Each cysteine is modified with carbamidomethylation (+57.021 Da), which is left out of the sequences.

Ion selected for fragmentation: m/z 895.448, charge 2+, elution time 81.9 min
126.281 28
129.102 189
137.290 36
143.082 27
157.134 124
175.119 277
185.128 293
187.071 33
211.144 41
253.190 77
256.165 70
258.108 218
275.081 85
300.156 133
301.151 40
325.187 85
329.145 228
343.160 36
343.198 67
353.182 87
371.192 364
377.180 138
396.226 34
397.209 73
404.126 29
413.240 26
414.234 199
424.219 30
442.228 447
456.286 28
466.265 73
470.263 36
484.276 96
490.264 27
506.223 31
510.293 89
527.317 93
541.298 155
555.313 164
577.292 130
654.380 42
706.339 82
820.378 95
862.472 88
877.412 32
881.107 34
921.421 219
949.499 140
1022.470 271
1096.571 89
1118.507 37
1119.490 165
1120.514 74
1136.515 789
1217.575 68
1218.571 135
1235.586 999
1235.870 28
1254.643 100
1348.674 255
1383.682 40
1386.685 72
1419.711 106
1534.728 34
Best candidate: LAADAIVNTTNESLSDR - 0.99
Modifications: none | Matched intensity: 76% | Cleavages seen: 14 of 16 | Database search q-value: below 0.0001 | Protein's organism: Nematostella vectensis | Neutral mass: 1788.881 Da
Peak assignments:
internal AA: 143.08
a2: 157.13
y1: 175.12
b2: 185.13
internal AD: 187.07
b3: 256.17
internal AAD: 258.11
internal DAI: 300.16
internal AADA: 329.15
a4: 343.20
b4-H2O: 353.18
b4: 371.19
y3: 377.18
a5: 414.23
b5-H2O: 424.22
b5: 442.23
y4: 490.26
a6: 527.32
b6: 555.31
y5: 577.29
b7: 654.38
y6: 706.34
y7: 820.38
y8: 921.42
y9: 1022.47
y10-H2O: 1118.51
y10-NH3: 1119.49
y10: 1136.52
y11-H2O: 1217.58
y11-NH3: 1218.57
y11: 1235.59
y12: 1348.67
y13: 1419.71
y14: 1534.73

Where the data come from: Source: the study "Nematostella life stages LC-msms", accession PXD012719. The sample was prepared from Nematostella vectensis. Protease: trypsin. The instrument was Q Exactive, and the fragmentation method was HCD.